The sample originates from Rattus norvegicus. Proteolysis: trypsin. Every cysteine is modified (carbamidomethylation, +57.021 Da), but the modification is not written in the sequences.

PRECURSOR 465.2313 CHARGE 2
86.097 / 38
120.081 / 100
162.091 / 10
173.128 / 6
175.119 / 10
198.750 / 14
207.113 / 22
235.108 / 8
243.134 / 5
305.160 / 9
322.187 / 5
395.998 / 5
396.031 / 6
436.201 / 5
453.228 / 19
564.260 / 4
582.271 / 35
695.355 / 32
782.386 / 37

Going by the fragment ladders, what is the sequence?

The neutral mass is 928.448 Da for the 2+ precursor at m/z 465.2313.

Here is the y series, read from the C-terminus and starting from water plus a proton (19.018):
y1 175.119: +156.101 = R
y2 322.187: +147.068 = F
y3 453.228: +131.041 = M
y4 582.271: +129.043 = tentatively E
y5 695.355: +113.084 = L/I
y6 782.386: +87.031 = S
Last y -> MH+ (whole peptide): 147.07 = F

So far the sequence reads FSL[129.043]MFR, with masses in place of the unread parts. Read L as L or I.

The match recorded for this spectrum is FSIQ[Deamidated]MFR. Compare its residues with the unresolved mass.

Q[Deamidated] accounts for the 129.043 gap (calc. 129.043).
The peptide's calculated mass is 928.448 Da.

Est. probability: 99%
Fragment ions:
- immonium L/I, 86.097
- immonium F, 120.081
- y1, 175.119
- a2, 207.113
- b2, 235.108
- int IQ[Deamidated], 243.134
- y2-NH3, 305.160
- y2, 322.187
- y3-NH3, 436.201
- y3, 453.228
- y4-H2O, 564.260
- y4, 582.271
- y5, 695.355
- y6, 782.386